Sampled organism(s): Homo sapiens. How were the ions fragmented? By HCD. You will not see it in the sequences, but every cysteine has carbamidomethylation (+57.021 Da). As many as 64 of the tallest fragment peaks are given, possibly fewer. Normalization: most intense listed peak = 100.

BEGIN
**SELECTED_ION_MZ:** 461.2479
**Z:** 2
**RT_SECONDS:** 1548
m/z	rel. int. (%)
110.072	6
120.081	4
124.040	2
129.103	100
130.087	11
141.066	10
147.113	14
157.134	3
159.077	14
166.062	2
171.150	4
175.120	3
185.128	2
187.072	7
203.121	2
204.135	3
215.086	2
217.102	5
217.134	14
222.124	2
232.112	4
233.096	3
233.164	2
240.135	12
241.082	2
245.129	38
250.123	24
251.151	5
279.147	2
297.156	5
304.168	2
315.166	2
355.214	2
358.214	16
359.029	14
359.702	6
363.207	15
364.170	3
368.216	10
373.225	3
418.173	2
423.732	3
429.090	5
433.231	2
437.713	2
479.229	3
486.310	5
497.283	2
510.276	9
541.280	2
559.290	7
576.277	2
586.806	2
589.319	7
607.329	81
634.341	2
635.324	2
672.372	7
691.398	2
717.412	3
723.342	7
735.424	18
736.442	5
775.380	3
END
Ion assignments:
  120.081 imm(F)
  129.103 y1-H2O
  130.087 y1-NH3
  147.113 y1
  775.380 b6
Peptide candidates: {"WKPFTN(deam)K": "35%", "anything else": "65%"}